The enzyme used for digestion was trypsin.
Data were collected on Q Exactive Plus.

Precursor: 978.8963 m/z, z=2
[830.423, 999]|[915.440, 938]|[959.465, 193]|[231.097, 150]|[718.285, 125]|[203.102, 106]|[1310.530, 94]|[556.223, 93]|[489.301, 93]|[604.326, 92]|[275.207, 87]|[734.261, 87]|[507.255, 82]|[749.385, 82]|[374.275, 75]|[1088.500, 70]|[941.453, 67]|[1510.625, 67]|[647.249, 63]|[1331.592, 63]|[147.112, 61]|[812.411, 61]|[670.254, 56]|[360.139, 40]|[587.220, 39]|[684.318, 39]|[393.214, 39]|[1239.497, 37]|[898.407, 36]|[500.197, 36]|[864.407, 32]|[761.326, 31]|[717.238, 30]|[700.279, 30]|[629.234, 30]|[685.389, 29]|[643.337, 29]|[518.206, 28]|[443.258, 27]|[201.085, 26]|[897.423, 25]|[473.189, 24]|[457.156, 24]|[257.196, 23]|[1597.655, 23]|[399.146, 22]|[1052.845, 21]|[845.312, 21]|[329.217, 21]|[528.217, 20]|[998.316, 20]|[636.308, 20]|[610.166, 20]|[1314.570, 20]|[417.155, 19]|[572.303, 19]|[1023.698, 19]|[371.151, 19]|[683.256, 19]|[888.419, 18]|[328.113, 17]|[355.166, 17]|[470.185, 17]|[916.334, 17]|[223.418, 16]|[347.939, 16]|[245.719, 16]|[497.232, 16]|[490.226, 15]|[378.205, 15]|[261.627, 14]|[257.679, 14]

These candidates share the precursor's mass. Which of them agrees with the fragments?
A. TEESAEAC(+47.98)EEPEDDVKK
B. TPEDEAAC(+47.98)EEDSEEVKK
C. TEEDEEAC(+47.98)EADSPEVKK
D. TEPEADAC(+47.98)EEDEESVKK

A (TEESAEAC(+47.98)EEPEDDVKK).

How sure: strong
Annotation: y1 +K at 147.112 | y2 +K at 275.207 | y3 +V at 374.275 | y4 +D at 489.301 | y5 +D at 604.326 | y7 +PE at 830.423 | y8 +E at 959.465 | y9 +E at 1088.500 | y10 +C(+47.98) at 1239.497 | y11 +A at 1310.530 | y13 +AE at 1510.625 | y14 +S at 1597.655 | b2 +TE at 231.097 | b3 +E at 360.139 | b5 +SA at 518.206 | b6 +E at 647.249 | b7 +A at 718.285 | b9 +C(+47.98)E at 998.316 | y2-H2O at 257.196 | y7-H2O at 812.411 | y8-H2O at 941.453 | b5-H2O at 500.197 | b6-H2O at 629.234 | b7-H2O at 700.279 | a2 at 203.102 | internal AE at 201.085 | internal PEDD at 457.156 | internal PEDDV at 556.223 | internal PEDDVK at 684.318